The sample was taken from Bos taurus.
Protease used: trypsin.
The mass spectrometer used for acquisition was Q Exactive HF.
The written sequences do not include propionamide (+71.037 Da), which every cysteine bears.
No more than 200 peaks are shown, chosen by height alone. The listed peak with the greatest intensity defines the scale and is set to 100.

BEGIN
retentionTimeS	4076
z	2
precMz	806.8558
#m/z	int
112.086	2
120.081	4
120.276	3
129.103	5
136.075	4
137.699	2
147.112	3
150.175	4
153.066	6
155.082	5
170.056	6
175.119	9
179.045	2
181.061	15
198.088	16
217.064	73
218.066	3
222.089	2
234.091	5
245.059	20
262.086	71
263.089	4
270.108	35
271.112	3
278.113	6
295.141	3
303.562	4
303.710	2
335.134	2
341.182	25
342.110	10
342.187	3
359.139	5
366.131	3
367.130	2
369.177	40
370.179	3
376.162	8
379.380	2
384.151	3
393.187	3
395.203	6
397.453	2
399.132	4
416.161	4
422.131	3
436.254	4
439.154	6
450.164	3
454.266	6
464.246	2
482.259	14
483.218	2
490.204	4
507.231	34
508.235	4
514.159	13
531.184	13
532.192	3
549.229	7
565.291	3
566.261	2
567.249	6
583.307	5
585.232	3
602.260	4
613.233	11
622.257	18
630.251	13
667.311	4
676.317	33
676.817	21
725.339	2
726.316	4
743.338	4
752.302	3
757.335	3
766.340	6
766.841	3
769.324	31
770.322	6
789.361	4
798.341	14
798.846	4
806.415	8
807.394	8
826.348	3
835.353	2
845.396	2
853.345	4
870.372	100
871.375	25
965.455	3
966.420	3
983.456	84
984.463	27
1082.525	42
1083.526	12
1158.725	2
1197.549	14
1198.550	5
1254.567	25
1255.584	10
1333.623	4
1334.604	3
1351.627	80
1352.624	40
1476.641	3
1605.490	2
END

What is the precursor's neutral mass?
1611.697 Da, the result of (m/z minus 1.00728) times 2.

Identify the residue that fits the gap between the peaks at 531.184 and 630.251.
The spacing of 99.067 matches valine (V), whose residue mass is 99.068.

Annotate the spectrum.
112.086 is immonium R-NH3, 120.081 is immonium F, 155.082 is internal PG, 175.119 is y1, 198.088 is b2-CH4SO, 234.091 is a2, 245.059 is b2-NH3, 262.086 is b2, 263.089 is b2 iso1, 270.108 is internal PGD, 271.112 is internal PGD iso1, 295.141 is b3-CH4SO, 342.110 is b3-NH3, 359.139 is b3, 369.177 is internal PGDV, 370.179 is internal PGDV iso1, 376.162 is y2-NH3, 384.151 is internal NPGD, 393.187 is y2, 399.132 is b4-NH3, 416.161 is b4, 482.259 is internal PGDVI, 490.204 is y3-NH3, 507.231 is y3, 508.235 is y3 iso1, 514.159 is b5-NH3, 531.184 is b5, 532.192 is b5 iso1, 583.307 is internal PGDVIT, 602.260 is a6, 613.233 is b6-NH3, 622.257 is y4, 630.251 is b6, 667.311 is y11-H2O^2, 676.317 is y11^2, 676.817 is y11^2 iso1, 726.316 is b7-NH3, 743.338 is b7, 752.302 is y5-NH3, 769.324 is y5, 770.322 is y5 iso1, 798.341 is parent-NH3^2, 798.846 is parent-NH3^2 iso1, 853.345 is y6-NH3, 870.372 is y6, 871.375 is y6 iso1, 965.455 is y7-H2O, 983.456 is y7, 984.463 is y7 iso1, 1082.525 is y8, 1083.526 is y8 iso1, 1197.549 is y9, 1198.550 is y9 iso1, 1254.567 is y10, 1333.623 is y11-H2O, 1334.604 is y11-NH3, 1351.627 is y11, 1352.624 is y11 iso1

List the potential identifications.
{"M[Oxidation]NPGDVITFDNW[Dioxidation]R": 0.90}

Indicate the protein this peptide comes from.
gamma-butyrobetaine dioxygenase (BBOX1, F1N4U6), residues 332 to 344.

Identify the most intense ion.
m/z 870.372 corresponds to y6, i.e. the last 6 residues (TFDNWR), charge 1+.